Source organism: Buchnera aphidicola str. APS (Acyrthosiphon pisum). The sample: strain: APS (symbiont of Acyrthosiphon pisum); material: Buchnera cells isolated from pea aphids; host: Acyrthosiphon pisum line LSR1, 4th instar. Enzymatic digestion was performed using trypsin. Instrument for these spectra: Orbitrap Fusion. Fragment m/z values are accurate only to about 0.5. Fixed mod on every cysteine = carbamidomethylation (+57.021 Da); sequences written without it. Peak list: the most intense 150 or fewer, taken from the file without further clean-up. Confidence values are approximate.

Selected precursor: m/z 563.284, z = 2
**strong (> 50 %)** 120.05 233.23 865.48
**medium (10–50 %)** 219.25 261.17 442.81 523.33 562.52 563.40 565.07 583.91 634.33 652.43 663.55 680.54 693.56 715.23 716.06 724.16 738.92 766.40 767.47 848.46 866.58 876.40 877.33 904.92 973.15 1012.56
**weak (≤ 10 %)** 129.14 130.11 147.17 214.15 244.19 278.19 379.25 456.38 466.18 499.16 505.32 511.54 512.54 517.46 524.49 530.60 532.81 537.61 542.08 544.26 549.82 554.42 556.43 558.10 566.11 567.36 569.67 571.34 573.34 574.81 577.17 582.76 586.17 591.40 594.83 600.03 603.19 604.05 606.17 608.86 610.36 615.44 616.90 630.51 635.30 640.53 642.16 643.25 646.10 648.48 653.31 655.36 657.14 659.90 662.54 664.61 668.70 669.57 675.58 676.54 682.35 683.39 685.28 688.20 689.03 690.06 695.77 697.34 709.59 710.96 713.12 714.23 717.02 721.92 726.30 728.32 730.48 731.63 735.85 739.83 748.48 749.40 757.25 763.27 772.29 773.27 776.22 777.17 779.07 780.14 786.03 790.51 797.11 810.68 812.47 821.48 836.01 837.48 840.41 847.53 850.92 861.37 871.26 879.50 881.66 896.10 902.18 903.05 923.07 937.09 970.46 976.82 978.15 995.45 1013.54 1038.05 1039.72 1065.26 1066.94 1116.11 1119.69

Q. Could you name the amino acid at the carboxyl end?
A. Lysine, K.

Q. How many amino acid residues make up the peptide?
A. The peptide is 10 residues long.

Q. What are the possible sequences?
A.
* IFVNEGSTMK (firm, 99%)

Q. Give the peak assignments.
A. F immonium at 120.05 | y1-H2O at 129.14 | y1 at 147.17 | a2 at 233.23 | b2 at 261.17 | y2 at 278.19 | y3 at 379.25 | b4-H2O at 456.38 | y5-H2O at 505.32 | y5 at 523.33 | y5 iso1 at 524.49 | y6-H2O at 634.33 | y6 at 652.43 | y6 iso1 at 653.31 | y7-NH3 at 749.40 | y7 at 766.40 | y7 iso1 at 767.47 | b8 at 848.46 | y8 at 865.48 | y8 iso1 at 866.58 | y9 at 1012.56 | y9 iso1 at 1013.54

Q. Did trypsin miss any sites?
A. Zero.

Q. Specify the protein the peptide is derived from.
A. Large ribosomal subunit protein uL22 (rplV, P57586), residues 74 to 83.

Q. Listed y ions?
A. y1, y2, y3, y5, y6, y7, y8 and y9.